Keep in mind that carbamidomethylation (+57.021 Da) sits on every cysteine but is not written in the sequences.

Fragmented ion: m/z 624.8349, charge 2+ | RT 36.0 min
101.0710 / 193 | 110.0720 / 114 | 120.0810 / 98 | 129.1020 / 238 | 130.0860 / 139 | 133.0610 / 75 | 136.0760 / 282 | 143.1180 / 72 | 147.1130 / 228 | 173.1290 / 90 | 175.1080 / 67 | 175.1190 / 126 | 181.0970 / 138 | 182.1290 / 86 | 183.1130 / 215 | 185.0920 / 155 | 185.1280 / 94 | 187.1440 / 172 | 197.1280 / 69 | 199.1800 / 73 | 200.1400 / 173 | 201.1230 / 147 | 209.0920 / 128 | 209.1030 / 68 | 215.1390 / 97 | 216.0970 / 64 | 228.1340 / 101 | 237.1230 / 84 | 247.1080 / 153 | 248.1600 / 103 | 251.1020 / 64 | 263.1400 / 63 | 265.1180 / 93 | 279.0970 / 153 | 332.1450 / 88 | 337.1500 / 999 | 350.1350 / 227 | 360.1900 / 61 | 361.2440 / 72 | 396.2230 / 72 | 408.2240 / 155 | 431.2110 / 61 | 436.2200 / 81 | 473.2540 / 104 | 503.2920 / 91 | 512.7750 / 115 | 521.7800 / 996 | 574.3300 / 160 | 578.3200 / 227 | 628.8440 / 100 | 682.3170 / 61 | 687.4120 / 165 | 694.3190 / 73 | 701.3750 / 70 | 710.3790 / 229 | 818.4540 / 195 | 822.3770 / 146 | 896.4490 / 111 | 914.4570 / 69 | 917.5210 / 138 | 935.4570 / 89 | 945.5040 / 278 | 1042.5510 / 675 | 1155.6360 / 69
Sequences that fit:
1) TTEVMLAGATVR [highly likely]
From protein: DNA polymerase III subunit gamma/tau (dnaX, P9WNT9) | Location: 446-457 | Residues whose order the peaks leave open: T1-E3, G8-V11
Fragment matches: a2 = 175.1080, y1 = 175.1190, b2-H2O = 185.0920, b3 = 332.1450, b4 = 431.2110, y5 = 503.2920, y6 = 574.3300, y7 = 687.4120, y8 = 818.4540, y9 = 917.5210
Probable second peptide in the scan: EPQVYTLPPSRDELTK, charge 3, m/z 625.00; its peaks: y1 = 147.1130, y2 = 248.1600, y3 = 361.2440, y8 = 945.5040, y9 = 1042.5510, y10 = 1155.6360

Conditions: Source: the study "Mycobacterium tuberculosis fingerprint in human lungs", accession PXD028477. Species listed for the study: Homo sapiens and Mycobacterium tuberculosis H37Rv. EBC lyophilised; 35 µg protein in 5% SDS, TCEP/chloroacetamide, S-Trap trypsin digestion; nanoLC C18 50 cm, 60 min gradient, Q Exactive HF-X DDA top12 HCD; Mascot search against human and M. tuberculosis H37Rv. Recorded for this sample: material: exhaled breath condensate; extract: total protein, trypsin digest. The digestion used trypsin. Data acquired on Q Exactive HF-X.